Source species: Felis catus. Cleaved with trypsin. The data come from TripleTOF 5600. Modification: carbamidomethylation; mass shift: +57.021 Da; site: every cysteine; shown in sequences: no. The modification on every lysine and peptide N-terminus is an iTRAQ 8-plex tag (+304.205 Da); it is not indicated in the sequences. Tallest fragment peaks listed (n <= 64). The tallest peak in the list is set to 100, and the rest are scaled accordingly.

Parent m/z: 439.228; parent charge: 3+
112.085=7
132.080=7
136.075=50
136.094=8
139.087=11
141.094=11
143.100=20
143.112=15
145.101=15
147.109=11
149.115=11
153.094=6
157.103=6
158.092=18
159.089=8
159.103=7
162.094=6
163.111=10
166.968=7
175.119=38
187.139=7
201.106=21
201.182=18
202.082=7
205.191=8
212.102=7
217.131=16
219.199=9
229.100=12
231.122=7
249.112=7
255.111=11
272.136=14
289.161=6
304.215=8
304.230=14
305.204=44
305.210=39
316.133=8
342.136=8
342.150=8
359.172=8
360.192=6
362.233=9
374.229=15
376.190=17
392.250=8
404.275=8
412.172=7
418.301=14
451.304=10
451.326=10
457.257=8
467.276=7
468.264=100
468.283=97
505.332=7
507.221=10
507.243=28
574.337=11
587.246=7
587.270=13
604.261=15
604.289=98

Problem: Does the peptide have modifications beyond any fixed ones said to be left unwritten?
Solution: Nope.

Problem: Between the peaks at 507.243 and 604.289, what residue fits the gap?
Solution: The separation is 97.046, consistent with proline (P) at residue mass 97.053.

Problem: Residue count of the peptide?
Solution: Its length is 8 residues.

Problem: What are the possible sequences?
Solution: YPFPMSNR (confidence 99%)

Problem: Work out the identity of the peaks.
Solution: 175.119: y1+, 289.161: y2+, 376.190: y3+, 507.243: y4+, 604.289: y5+, 468.283: b1+, 158.092: y1-NH3+, 272.136: y2-NH3+, 359.172: y3-NH3+, 587.270: y5-NH3+, 316.133: int PMS, 136.075: Imm-Y

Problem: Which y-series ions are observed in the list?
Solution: y1, y2, y3, y4 and y5.

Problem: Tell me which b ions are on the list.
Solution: b1.

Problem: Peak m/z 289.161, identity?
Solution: The signal at m/z 289.161 corresponds to y2+, namely the last 2 residues (NR), charge 1+.

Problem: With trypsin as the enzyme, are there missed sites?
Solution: There are none.